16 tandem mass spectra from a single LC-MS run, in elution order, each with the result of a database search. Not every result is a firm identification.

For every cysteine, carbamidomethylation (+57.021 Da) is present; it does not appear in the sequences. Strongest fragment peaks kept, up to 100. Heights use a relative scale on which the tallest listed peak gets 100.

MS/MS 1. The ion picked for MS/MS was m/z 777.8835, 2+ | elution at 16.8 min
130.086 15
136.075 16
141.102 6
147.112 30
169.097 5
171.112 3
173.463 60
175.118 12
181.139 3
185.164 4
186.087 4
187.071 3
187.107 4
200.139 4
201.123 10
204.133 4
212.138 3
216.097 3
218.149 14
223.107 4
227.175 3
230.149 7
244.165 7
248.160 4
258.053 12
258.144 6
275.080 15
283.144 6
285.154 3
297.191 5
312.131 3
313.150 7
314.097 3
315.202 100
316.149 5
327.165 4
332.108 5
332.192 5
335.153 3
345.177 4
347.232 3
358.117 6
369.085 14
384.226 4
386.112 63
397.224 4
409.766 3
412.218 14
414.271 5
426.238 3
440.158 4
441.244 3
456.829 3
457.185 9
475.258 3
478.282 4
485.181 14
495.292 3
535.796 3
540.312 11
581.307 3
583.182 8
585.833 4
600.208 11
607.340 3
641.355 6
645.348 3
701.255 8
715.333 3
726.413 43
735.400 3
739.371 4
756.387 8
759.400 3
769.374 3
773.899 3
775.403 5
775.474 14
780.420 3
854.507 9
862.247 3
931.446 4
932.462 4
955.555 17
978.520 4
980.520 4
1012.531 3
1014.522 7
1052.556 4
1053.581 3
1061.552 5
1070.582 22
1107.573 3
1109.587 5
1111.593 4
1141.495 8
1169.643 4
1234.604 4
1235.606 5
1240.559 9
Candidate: CNQ(-nh3)VDTKPSQVPAK (70%); alternatively anything else (30%)
Interpreted peaks:
| m/z | ion |
|---|---|
| 130.086 | y1-NH3 |
| 141.102 | internal-PA-CO |
| 147.112 | y1 |
| 169.097 | internal-PA |
| 200.139 | y2-H2O |
| 201.123 | y2-NH3 |
| 212.138 | internal-TK-H2O |
| 216.097 | internal-SQ |
| 218.149 | y2 |
| 230.149 | internal-TK |
| 258.053 | b2-NH3 |
| 275.080 | b2 |
| 297.191 | y3-H2O |
| 313.150 | internal-PSQ |
| 315.202 | y3 |
| 316.149 | internal-VDT |
| 327.165 | internal-DTK-H2O |
| 345.177 | internal-DTK |
| 358.117 | a3 |
| 369.085 | b3-NH3 |
| 386.112 | b3 |
| 412.218 | internal-PSQV |
| 414.271 | y4 |
| 441.244 | internal-KPSQ |
| 457.185 | a4 |
| 478.282 | y9^2+ |
| 485.181 | b4 |
| 535.796 | y10^2+ |
| 583.182 | b5-NH3 |
| 600.208 | b5 |
| 701.255 | b6 |
| 726.413 | y7 |
| 769.374 | p-NH3^2+ |
| 854.507 | y8 |
| 955.555 | y9 |
| 1070.582 | y10 |
| 1141.495 | b10 |
| 1169.643 | y11 |
| 1240.559 | b11 |

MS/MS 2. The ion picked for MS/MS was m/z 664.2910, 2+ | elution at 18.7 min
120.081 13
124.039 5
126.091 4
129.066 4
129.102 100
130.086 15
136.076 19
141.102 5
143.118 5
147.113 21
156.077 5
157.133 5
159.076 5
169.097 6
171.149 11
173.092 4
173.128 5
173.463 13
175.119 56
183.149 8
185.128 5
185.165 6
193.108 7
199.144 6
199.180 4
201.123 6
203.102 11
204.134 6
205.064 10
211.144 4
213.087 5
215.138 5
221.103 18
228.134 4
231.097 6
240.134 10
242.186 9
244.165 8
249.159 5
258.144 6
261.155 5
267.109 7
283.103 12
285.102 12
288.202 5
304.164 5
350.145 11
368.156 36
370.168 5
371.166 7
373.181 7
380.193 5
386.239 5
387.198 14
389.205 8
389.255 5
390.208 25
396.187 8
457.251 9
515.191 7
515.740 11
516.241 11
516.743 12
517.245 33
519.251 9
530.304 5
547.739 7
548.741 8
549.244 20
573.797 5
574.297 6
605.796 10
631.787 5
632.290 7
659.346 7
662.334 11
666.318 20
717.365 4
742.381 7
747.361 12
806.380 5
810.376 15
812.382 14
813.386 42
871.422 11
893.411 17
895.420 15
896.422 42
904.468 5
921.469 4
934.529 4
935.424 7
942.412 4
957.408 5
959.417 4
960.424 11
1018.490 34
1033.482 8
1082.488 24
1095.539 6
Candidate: TEHM(ox)FFEPDR with an M+3 precursor (99%)
Modified residues: oxidation on M4
Formula: C58H81N15O19S
Interpreted peaks:
| m/z | ion |
|---|---|
| 120.081 | immonium F |
| 175.119 | y1 |
| 203.102 | a2 |
| 213.087 | b2-H2O |
| 231.097 | b2 |
| 350.145 | b3-H2O |
| 368.156 | b3 |
| 370.168 | y3-NH3 |
| 387.198 | y3 |
| 515.191 | b4 |
| 515.740 | y8-CH4SO^2+ |
| 516.241 | y4 |
| 517.245 | y4 M+1 |
| 547.739 | y8^2+ |
| 810.376 | y6 |
| 893.411 | y7-CH4SO |
| 957.408 | y7 |

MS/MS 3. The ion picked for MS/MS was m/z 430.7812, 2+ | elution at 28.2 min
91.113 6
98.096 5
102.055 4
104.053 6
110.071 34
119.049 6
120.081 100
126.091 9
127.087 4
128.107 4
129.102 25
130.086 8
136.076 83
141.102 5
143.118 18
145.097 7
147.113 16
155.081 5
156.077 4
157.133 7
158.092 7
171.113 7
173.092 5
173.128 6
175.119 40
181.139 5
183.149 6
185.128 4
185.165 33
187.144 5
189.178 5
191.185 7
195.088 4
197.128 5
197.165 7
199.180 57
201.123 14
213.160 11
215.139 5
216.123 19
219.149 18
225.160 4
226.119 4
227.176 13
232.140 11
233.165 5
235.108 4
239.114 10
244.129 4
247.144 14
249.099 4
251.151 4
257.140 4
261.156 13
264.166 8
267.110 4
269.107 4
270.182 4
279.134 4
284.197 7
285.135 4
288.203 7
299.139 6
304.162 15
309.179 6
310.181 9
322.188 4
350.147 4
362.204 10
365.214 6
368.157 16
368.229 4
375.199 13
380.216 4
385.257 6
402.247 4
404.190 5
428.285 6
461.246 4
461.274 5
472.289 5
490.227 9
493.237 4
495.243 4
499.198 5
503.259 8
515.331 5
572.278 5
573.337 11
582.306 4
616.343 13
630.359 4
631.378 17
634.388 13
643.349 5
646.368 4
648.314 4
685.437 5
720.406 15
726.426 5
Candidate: LLGIVTNK with an M+3 precursor (85%); alternatively anything else (15%)
Modified residues: none
Formula: C39H72N10O11
Interpreted peaks:
| m/z | ion |
|---|---|
| 129.102 | y1-H2O |
| 130.086 | y1-NH3 |
| 147.113 | y1 |
| 199.180 | a2 |
| 227.176 | b2 |
| 244.129 | y2-NH3 |
| 261.156 | y2 |
| 284.197 | b3 |
| 362.204 | y3 |
| 461.274 | y4 |
| 631.378 | y6 |

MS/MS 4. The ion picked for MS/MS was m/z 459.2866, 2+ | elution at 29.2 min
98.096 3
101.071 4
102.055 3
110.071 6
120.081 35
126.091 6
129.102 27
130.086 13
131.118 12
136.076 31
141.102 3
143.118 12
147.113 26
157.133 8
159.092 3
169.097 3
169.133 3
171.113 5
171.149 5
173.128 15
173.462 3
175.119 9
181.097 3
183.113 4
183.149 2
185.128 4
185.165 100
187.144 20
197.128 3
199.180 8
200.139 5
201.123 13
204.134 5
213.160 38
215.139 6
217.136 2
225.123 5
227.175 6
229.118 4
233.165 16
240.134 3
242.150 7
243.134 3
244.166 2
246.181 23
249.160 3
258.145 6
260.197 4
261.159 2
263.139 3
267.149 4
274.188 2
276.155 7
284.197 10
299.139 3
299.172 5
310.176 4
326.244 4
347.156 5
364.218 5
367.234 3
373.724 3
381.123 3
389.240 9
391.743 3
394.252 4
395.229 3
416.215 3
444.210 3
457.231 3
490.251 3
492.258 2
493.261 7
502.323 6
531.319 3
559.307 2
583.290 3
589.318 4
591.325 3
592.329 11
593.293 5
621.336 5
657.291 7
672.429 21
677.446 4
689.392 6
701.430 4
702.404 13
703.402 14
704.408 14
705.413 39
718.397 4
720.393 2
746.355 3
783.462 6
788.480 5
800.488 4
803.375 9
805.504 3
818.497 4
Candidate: LIVVDDLK with an M+3 precursor (50%); alternatively IVIAEIEK with an M+3 precursor (5%); alternatively anything else (45%)
Interpreted peaks (first sequence):
| m/z | ion |
|---|---|
| 129.102 | y1-H2O |
| 130.086 | y1-NH3 |
| 147.113 | y1 |
| 199.180 | a2 |
| 227.175 | b2 |
| 260.197 | y2 |
| 326.244 | b3 |
| 490.251 | y4 |
| 589.318 | y5 |
| 783.462 | y7-H2O |

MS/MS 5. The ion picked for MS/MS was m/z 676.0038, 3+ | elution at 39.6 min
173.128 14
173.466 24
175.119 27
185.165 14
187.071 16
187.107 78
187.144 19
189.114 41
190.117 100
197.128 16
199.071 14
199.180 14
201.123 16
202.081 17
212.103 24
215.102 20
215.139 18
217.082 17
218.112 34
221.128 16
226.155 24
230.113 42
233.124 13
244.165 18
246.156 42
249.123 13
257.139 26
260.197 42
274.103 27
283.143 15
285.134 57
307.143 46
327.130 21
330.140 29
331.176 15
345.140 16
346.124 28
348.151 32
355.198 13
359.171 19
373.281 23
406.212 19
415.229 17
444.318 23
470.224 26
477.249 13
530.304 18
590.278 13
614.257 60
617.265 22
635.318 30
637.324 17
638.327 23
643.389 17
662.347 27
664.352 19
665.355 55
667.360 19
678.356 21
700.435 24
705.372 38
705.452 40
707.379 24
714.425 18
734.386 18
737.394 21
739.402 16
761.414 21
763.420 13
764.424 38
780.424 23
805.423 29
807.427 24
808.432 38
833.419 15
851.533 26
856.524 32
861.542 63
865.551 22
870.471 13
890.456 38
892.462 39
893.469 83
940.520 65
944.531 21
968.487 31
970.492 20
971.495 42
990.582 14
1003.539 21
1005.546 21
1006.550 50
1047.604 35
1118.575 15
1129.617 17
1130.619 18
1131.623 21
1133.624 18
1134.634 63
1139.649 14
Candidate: HFVDDPKEDPEALAGNLR with an M+3 precursor (90%)
Modified residues: none
Formula: C88H135N25O30
Interpreted peaks:
| m/z | ion |
|---|---|
| 175.119 | y1 |
| 257.139 | a2 |
| 285.134 | b2 |
| 530.304 | y5 |
| 614.257 | b5 |
| 643.389 | y6 |
| 705.372 | y13^2+ |
| 714.425 | y7 |
| 940.520 | y9 |

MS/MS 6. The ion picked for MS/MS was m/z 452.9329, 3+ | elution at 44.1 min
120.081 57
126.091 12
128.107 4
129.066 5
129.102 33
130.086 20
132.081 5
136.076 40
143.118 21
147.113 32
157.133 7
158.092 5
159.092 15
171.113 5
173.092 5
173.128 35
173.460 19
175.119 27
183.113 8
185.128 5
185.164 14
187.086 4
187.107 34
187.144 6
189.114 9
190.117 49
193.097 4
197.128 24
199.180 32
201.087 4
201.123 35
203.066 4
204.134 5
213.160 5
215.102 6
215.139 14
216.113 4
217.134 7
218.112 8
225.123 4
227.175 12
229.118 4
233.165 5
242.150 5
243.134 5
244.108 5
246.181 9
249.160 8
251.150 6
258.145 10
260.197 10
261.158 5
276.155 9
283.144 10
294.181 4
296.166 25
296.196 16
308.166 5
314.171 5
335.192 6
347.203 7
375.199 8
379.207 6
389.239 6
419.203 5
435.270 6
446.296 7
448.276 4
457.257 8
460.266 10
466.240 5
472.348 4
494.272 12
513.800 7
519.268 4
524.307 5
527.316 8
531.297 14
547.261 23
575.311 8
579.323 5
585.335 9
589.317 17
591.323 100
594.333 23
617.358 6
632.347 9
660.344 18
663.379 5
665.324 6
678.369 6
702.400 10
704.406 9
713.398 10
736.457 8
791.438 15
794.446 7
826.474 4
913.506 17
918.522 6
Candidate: DVILSIQHLSTK with an M+3 precursor (90%)
Modified residues: none
Formula: C60H104N16O19
Interpreted peaks:
| m/z | ion |
|---|---|
| 129.102 | y1-H2O |
| 130.086 | y1-NH3 |
| 147.113 | y1 |
| 159.092 | y3-H2O^2+ |
| 187.107 | a2 |
| 215.102 | b2 |
| 335.192 | y3 |
| 448.276 | y4 |
| 457.257 | y8^2+ |
| 513.800 | y9^2+ |
| 585.335 | y5 |
| 713.398 | y6 |
| 826.474 | y7 |
| 913.506 | y8 |

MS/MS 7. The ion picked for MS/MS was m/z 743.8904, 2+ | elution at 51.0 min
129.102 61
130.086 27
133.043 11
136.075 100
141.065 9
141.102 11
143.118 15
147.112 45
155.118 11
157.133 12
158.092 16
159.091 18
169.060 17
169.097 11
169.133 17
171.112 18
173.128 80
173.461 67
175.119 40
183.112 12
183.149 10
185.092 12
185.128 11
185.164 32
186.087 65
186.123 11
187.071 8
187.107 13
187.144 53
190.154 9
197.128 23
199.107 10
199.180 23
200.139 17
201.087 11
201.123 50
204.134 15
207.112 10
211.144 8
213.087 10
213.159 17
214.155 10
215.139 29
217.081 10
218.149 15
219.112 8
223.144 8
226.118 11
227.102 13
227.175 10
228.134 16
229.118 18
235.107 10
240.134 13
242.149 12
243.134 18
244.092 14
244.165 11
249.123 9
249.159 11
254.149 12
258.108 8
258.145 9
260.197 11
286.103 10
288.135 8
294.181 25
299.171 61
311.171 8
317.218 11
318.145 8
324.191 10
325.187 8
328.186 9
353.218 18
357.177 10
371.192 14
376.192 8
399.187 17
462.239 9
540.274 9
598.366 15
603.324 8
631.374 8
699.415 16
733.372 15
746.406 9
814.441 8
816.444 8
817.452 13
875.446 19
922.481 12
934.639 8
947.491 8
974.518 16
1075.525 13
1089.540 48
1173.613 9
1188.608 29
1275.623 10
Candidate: unknown

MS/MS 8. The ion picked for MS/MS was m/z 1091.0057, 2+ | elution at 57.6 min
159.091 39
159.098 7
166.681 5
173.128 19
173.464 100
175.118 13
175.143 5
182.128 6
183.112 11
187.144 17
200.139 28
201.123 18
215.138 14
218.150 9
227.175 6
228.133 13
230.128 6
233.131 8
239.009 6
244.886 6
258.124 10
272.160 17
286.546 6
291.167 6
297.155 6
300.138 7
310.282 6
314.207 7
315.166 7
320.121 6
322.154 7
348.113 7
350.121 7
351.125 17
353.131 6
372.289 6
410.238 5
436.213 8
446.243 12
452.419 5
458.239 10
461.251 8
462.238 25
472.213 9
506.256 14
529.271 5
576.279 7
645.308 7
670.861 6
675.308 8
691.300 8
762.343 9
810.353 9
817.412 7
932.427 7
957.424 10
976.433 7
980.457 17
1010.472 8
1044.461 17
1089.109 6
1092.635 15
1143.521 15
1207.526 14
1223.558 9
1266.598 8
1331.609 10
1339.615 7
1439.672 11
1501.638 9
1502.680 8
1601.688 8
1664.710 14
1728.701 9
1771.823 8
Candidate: TIGFGAEN(deam)GLNQVDADDWQK with an M+2 precursor (75%); alternatively TIGFGAENGLNQVDADDWQK with an M+3 precursor (10%); alternatively anything else (15%)
Interpreted peaks (first sequence):
| m/z | ion |
|---|---|
| 159.091 | immonium W |
| 187.144 | a2 |
| 215.138 | b2 |
| 272.160 | b3 |
| 458.239 | b5-H2O |
| 461.251 | y3 |
| 529.271 | b6-H2O |
| 576.279 | y4 |
| 691.300 | y5 |
| 762.343 | y6 |
| 976.433 | y8 |
| 1331.609 | y11 |

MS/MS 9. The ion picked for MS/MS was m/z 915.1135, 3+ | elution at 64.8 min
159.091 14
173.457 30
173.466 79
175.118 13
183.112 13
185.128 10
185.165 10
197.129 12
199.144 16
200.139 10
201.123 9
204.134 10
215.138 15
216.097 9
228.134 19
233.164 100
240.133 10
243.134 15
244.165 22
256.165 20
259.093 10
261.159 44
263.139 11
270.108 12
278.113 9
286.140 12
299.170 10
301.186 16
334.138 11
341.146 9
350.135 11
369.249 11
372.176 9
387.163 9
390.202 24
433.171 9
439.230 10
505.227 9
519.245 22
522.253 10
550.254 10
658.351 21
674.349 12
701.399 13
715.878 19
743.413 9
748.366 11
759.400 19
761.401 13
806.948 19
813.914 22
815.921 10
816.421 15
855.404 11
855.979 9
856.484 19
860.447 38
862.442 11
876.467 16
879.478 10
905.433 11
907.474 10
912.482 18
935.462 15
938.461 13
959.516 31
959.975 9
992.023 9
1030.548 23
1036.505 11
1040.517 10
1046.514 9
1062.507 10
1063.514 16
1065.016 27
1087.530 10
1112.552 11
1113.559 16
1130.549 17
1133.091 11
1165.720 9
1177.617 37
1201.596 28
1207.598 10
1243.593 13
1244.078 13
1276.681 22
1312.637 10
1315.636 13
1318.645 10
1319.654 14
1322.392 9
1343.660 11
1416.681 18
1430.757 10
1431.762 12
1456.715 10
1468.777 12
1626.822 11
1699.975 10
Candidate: FIEEVGYYNPLTNPDEVKLEEDK with an M+2 precursor (90%)
Modified residues: none
Formula: C124H185N27O43
Interpreted peaks:
| m/z | ion |
|---|---|
| 233.164 | a2 |
| 261.159 | b2 |
| 286.140 | internal-EVG |
| 372.176 | internal-IEE |
| 390.202 | b3 |
| 519.245 | b4 |
| 761.401 | y6 |
| 813.914 | y14^2+ |
| 1062.507 | y18^2+ |
| 1201.596 | y10 |
| 1315.636 | y11 |
| 1416.681 | y12 |
| 1626.822 | y14 |

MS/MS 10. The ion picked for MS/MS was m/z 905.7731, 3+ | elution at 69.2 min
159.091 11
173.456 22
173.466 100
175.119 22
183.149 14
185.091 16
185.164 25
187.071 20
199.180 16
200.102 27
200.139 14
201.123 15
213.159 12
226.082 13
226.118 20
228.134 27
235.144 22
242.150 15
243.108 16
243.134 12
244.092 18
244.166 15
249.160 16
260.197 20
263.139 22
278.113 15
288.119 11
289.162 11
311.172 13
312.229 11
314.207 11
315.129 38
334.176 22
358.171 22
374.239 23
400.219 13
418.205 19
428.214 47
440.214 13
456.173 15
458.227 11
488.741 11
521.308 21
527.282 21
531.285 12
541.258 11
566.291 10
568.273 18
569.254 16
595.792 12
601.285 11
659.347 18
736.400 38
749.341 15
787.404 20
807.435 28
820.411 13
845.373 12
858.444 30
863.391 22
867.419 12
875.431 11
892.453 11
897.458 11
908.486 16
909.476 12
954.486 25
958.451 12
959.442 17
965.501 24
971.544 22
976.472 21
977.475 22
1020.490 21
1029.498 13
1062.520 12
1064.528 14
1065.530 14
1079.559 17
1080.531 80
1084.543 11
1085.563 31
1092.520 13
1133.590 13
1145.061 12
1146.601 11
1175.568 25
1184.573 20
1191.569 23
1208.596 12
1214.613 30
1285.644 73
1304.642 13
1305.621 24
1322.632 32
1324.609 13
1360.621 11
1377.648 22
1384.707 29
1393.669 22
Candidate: LGAGDLYPLFACMLTARSWDSVNR with an M+2 precursor (35%); alternatively LGAGDLYPLFACMLTARSWDSVN(deam)R with an M+1 precursor (30%); alternatively anything else (35%)
Interpreted peaks (first sequence):
| m/z | ion |
|---|---|
| 159.091 | immonium W |
| 175.119 | y1 |
| 242.150 | b3 |
| 289.162 | y2 |
| 527.282 | b6 |
| 787.404 | b8 |
| 863.391 | y7 |
| 867.419 | y23^3+ |
| 1062.520 | b19^2+ |

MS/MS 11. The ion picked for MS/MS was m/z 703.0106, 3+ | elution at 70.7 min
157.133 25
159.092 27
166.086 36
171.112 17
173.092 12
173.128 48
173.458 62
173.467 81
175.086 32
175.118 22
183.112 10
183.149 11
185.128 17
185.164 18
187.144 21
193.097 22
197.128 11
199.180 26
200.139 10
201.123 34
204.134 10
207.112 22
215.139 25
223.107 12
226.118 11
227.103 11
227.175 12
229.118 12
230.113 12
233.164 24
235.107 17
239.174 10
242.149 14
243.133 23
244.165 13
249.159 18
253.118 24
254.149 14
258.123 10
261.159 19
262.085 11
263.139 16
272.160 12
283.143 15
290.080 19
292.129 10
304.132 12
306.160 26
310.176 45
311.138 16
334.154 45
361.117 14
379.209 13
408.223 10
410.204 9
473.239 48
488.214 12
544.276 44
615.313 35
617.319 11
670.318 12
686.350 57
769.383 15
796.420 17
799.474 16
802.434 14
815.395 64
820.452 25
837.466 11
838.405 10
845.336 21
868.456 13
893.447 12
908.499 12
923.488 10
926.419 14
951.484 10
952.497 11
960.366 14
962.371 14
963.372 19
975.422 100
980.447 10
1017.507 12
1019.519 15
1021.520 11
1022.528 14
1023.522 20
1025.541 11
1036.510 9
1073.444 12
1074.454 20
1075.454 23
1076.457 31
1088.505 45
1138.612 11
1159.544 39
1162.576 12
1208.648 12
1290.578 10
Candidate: DKDAIVATMALCEAAAYYK with an M+3 precursor (99%)
Modified residues: only the fixed ones
Formula: C92H146N22O30S2
Interpreted peaks:
| m/z | ion |
|---|---|
| 226.118 | b2-H2O |
| 227.103 | b2-NH3 |
| 254.149 | internal-VAT-H2O |
| 263.139 | b5-H2O^2+ |
| 272.160 | internal-VAT |
| 304.132 | internal-ATM |
| 310.176 | y2 |
| 361.117 | internal-CEA |
| 473.239 | y3 |
| 488.214 | y8^2+ |
| 544.276 | y4 |
| 615.313 | y5 |
| 686.350 | y6 |
| 796.420 | b8-H2O |
| 815.395 | y7 |
| 975.422 | y8 |
| 1088.505 | y9 |
| 1159.544 | y10 |
| 1290.578 | y11 |

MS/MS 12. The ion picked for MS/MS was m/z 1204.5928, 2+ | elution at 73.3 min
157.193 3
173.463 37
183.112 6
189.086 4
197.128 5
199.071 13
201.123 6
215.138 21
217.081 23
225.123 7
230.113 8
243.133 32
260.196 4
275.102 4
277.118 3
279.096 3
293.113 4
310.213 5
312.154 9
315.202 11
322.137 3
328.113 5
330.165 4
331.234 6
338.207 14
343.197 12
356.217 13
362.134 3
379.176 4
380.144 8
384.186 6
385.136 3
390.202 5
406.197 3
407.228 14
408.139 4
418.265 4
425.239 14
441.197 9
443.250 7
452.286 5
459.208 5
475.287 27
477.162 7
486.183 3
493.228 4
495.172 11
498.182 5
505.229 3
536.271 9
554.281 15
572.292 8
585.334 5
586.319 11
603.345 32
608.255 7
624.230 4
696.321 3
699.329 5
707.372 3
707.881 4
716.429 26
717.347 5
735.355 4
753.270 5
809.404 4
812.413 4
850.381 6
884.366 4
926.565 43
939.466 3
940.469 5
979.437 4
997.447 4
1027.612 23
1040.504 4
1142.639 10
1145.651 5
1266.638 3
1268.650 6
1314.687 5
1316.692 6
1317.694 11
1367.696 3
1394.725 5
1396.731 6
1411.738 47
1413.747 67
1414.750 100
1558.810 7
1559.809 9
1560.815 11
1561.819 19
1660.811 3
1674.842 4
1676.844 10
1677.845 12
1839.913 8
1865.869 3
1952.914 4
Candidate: unidentified

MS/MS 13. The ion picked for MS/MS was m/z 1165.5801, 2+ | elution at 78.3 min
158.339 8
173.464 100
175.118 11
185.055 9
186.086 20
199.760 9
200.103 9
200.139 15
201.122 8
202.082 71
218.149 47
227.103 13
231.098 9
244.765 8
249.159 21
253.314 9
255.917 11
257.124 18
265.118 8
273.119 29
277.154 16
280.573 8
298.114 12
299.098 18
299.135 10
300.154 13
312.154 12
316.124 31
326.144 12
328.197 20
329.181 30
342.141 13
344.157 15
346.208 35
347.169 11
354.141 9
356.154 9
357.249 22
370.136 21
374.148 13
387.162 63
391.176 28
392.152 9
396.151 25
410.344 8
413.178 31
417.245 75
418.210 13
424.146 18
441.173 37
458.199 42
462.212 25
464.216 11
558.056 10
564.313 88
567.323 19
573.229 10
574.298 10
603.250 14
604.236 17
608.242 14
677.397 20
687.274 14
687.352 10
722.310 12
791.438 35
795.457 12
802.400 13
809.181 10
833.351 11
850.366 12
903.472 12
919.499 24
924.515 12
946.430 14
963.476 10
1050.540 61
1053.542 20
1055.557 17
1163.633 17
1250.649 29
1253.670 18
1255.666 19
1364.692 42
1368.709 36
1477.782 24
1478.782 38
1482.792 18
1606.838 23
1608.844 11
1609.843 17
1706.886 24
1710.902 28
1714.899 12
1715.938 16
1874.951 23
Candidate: NSNAAYTQLNSIMQNIFAQAK with an M+3 precursor (99%)
Modified residues: none
Formula: C100H159N29O33S
Interpreted peaks:
| m/z | ion |
|---|---|
| 185.055 | b2-NH3 |
| 186.086 | internal-NA |
| 200.103 | internal-AQ |
| 200.139 | y2-H2O |
| 201.122 | y2-NH3 |
| 202.082 | b2 |
| 218.149 | y2 |
| 257.124 | internal-NAA |
| 265.118 | internal-YT |
| 273.119 | internal-SNA |
| 298.114 | b3-H2O |
| 299.098 | b3-NH3 |
| 316.124 | b3 |
| 328.197 | y3-H2O |
| 329.181 | y3-NH3 |
| 344.157 | internal-SNAA |
| 346.208 | y3 |
| 347.169 | internal-FAQ |
| 370.136 | b4-NH3 |
| 374.148 | internal-MQN |
| 387.162 | b4 |
| 417.245 | y4 |
| 418.210 | internal-FAQA |
| 441.173 | b5-NH3 |
| 458.199 | b5 |
| 464.216 | internal-AYTQ |
| 564.313 | y5 |
| 603.250 | b6-H2O |
| 604.236 | b6-NH3 |
| 677.397 | y6 |
| 722.310 | b7 |
| 791.438 | y7 |
| 850.366 | b8 |
| 919.499 | y8 |
| 946.430 | b9-NH3 |
| 1050.540 | y9 |
| 1163.633 | y10 |
| 1250.649 | y11 |
| 1364.692 | y12 |
| 1477.782 | y13 |
| 1478.782 | y13 M+1 |
| 1706.886 | y15 |

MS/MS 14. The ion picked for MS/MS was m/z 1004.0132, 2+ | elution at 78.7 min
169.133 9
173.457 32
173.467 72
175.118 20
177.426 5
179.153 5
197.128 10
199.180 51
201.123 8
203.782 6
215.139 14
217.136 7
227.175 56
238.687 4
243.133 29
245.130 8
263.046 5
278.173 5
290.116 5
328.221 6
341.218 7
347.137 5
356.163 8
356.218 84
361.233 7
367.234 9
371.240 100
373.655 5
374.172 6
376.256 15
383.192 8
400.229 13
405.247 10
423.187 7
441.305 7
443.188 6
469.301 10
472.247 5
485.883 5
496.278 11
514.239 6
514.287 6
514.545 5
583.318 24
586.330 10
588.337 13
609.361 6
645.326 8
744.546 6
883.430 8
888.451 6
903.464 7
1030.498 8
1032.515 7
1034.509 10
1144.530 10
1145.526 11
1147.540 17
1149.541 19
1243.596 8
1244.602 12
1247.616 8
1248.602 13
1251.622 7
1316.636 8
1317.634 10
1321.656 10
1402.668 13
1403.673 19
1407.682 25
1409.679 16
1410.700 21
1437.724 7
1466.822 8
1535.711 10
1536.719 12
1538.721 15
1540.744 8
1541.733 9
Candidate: ILELM(ox)EAVDSYIPDPQR with an M+2 precursor (55%); alternatively anything else (45%)
Interpreted peaks:
| m/z | ion |
|---|---|
| 175.118 | y1 |
| 199.180 | a2 |
| 227.175 | b2 |
| 328.221 | a3 |
| 356.218 | b3 |
| 400.229 | y3 |
| 441.305 | a4 |
| 469.301 | b4 |
| 888.451 | y7 |
| 1243.596 | y11-NH3 |
| 1244.602 | y11-NH3 M+1 |

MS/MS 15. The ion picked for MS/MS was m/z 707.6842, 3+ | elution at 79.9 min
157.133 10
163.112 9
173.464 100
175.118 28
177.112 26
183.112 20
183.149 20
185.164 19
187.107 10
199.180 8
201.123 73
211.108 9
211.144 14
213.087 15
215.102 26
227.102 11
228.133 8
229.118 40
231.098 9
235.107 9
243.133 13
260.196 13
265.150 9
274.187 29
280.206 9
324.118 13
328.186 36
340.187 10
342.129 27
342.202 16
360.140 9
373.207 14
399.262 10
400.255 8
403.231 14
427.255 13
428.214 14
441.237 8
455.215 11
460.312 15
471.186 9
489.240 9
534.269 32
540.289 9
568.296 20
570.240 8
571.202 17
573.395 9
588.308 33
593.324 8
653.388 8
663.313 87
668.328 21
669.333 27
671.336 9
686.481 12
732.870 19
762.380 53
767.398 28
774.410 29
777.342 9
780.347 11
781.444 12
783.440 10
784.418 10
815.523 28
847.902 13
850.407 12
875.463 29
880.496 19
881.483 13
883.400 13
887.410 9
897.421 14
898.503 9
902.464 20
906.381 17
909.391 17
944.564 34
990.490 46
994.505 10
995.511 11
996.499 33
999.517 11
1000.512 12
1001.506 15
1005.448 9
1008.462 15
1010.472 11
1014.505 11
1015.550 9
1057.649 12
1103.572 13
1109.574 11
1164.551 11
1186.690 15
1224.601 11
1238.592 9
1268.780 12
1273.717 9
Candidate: VDLVDDPELIDLVEMEVR and a sodium ion in place of a proton (+21.982 Da), position not fixed by the fragments (90%)
Interpreted peaks:
| m/z | ion |
|---|---|
| 175.118 | y1 |
| 187.107 | a2 |
| 215.102 | b2 |
| 274.187 | y2 |
| 324.118 | internal-DPE-H2O |
| 328.186 | b3 |
| 340.187 | internal-PEL |
| 342.129 | internal-DPE |
| 342.202 | internal-LVE |
| 399.262 | a4 |
| 403.231 | y3 |
| 427.255 | b4 |
| 455.215 | internal-DPEL |
| 534.269 | y4 |
| 663.313 | y5 |
| 732.870 | y12^2+ |
| 762.380 | y6 |
| 847.902 | y14^2+ |
| 875.463 | y7 |
| 883.400 | b8 |
| 996.499 | b9 |
| 1109.574 | b10 |

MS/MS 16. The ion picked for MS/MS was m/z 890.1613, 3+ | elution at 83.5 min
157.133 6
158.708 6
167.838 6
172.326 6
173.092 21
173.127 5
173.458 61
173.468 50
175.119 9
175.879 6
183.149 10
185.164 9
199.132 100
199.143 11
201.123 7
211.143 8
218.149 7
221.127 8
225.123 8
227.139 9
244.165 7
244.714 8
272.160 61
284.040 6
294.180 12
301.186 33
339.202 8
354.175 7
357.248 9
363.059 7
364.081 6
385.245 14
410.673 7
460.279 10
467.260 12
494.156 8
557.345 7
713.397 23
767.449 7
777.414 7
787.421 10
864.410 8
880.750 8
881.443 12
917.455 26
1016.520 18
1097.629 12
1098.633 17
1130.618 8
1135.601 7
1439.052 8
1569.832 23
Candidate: TAVIPGAQIFVPLTELVNVDEELAK with an M+2 precursor (90%)
Modified residues: none
Formula: C122H200N28O38
Interpreted peaks:
| m/z | ion |
|---|---|
| 173.092 | b2 |
| 201.123 | y2-NH3 |
| 218.149 | y2 |
| 244.165 | a3 |
| 272.160 | b3 |
| 339.202 | internal-IPGA |
| 354.175 | internal-PGAQ |
| 357.248 | a4 |
| 385.245 | b4 |
| 460.279 | y4 |
| 467.260 | internal-PGAQI |
| 917.455 | y8 |
| 1016.520 | y9 |
| 1097.629 | b11 |
| 1098.633 | b11 M+1 |
| 1569.832 | y14 |

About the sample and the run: The digest was prepared with trypsin. Instrument: Orbitrap Fusion, HCD.